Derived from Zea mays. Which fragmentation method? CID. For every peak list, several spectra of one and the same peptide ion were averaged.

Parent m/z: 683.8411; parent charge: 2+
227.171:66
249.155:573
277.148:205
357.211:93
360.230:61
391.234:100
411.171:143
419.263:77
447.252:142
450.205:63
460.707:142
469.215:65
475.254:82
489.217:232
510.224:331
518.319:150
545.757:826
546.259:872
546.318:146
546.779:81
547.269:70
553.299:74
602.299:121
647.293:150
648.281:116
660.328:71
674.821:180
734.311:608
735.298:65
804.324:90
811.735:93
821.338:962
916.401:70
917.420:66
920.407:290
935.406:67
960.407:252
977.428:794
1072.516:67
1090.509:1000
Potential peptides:
1. YILGVSSHGYDR (confidence 99%)
Mods: none | Formula: C61H91N17O19
Marked peaks:
y4 510.224
y6 734.311
y7 821.338
y7++ 411.171
y8 920.407
y8++ 460.707
y9 977.428
y9++ 489.217
y10 1090.509
y10++ 545.757
y11++ 602.299
b2 277.148
b4 447.252
b5 546.318
y9-NH3 960.407
a2 249.155
a4 419.263
a5 518.319
p-H2O++ 674.821
internal IL 227.171
internal LGVS 357.211
y10++ iso1 546.259